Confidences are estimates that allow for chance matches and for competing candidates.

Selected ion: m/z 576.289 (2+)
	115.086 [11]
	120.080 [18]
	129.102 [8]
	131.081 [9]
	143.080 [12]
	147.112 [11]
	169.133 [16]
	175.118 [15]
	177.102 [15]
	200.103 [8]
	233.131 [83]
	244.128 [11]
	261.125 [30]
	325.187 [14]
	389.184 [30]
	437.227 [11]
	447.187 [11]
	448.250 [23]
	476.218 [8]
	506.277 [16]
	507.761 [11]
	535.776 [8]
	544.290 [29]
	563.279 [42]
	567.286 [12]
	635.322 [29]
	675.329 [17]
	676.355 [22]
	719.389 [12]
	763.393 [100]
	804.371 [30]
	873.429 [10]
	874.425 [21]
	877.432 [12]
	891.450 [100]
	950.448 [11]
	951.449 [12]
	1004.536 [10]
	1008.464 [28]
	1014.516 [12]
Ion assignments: y1 +R (175.118); y4 +SSV (448.250); y5 +D (563.279); y6 +I (676.355); y7 +S (763.393); y8 +Q (891.450); y9 +L (1004.536); b2 +M[Oxidation]L (261.125); b3 +Q (389.184); b4 +S (476.218); y8-17 (874.425); y8-18^2+ (437.227); b3-64 (325.187); a2 (233.131); p-64^2+ (544.290); p-18^2+ (567.286)
Candidate: M[Oxidation]LQSIDSSVR (secure, 99%)
Elemental formula: C46H82N14O18S | Monoisotopic mass: 1150.5652 Da | Intensity explained: 62% | Cleavages seen: 7 of 9 | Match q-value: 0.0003 | Observed mass: 1150.563 Da

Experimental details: Species listed for the study: Yarrowia lipolytica and Rhodotorula toruloides. Sample details: strain: IFO0880; material: cells; method: label-free data-dependent acquisition, Orbitrap Fusion Lumos. The proteins were cleaved with trypsin. MS/MS fragmentation: HCD.